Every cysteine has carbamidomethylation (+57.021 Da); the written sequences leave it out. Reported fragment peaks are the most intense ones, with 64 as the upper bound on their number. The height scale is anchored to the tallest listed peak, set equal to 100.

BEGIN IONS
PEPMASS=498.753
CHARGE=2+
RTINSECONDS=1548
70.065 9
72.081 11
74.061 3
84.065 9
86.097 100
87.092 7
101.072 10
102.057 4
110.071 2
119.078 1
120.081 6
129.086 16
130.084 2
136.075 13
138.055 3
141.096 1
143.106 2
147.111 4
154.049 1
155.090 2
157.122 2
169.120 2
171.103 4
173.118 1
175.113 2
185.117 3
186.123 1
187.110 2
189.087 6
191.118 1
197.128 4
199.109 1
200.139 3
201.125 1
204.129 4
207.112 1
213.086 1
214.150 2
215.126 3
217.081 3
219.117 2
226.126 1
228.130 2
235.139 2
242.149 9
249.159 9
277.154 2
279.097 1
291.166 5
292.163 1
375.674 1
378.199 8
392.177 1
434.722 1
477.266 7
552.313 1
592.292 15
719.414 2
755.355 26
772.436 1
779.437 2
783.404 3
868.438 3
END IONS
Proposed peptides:
* GAIYDVSSGK | 0.99
Formula: C43H69N11O16
Share of listed intensity explained: 63%
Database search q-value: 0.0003
Measured neutral mass: 995.491 Da
Order not shown by the fragments: G1-A2, S8-G9
What each peak is:
* 72.081 = immonium V
* 86.097 = immonium L/I
* 101.072 = a2
* 130.084 = y1-NH3
* 136.075 = immonium Y
* 147.111 = y1
* 186.123 = y2-H2O
* 242.149 = b3
* 249.159 = int IY-CO
* 277.154 = int IY
* 279.097 = int YD
* 291.166 = y3
* 378.199 = y4
* 434.722 = y8^2
* 477.266 = y5
* 592.292 = y6
* 755.355 = y7
* 868.438 = y8

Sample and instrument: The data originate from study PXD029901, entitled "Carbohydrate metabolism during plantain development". Sample organism: Musa AAB Group. Sample details: material: fruit pulp; extract: phenol extraction, ammonium acetate precipitation, tryptic digest. Proteins were proteolysed with trypsin. Measured on Q Exactive.